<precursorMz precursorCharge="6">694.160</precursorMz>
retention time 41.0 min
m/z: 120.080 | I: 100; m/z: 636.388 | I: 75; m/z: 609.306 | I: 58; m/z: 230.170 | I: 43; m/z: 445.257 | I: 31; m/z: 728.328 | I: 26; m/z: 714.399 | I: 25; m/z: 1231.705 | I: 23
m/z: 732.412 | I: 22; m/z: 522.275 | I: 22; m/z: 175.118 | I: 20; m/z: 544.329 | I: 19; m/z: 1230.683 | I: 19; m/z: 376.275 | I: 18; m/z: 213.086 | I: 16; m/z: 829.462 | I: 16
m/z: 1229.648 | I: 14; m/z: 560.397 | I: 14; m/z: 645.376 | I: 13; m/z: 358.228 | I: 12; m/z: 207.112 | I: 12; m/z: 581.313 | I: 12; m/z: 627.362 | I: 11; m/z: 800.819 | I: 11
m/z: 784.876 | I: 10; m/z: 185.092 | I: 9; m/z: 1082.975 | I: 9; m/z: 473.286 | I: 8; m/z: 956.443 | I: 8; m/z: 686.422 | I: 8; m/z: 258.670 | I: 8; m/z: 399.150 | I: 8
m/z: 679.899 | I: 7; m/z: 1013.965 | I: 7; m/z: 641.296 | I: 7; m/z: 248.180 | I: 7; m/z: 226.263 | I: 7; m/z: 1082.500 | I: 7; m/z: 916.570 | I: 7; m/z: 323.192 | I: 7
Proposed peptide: [TMT6plex]-QSVTSFPDADAFHHQVHDDDLLSSSEEEC[Carbamidomethyl]K[TMT6plex]DR
Confidence in the match: 0.90
Formula: C170[13C]8H269N47[15N]2O64S | Theoretical neutral mass: 4158.9231 Da | Bond coverage: 12 of 31 | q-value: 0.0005 | From protein: Emerin (EMD, P50402) | Measured neutral mass: 4158.916 Da | Stretches of unproven order: F6-V16, D19-L21, S25-D31
Fragment annotation: 120.080 (F immonium), 230.170 (whole tag), 445.257 (b(2)), 728.328 (y(10)²⁺), 714.399 (b(5)-H2O), 732.412 (b(5)), 175.118 (y(1)), 544.329 (b(3)), 213.086 (int PD), 645.376 (b(4)), 358.228 (b(1)), 627.362 (b(4)-H2O), 784.876 (y(11)²⁺), 185.092 (int PD-CO), 956.443 (y(14)²⁺), 399.150 (int PDAD), 1013.965 (y(15)²⁺), 641.296 (y(8)²⁺), 1082.500 (y(16)²⁺)

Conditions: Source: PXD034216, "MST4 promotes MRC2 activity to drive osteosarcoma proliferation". Species sampled: Homo sapiens. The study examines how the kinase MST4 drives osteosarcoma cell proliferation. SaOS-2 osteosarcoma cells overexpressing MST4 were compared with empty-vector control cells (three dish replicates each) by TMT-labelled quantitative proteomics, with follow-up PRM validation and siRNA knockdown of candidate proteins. Recorded for this sample: strain: SaOS-2; material: osteosarcoma cells; tmt mix: MST4 overexpression and empty vector control, three replicates each. The protease used was trypsin. MS2 spectra: HCD, acquired on Orbitrap Fusion.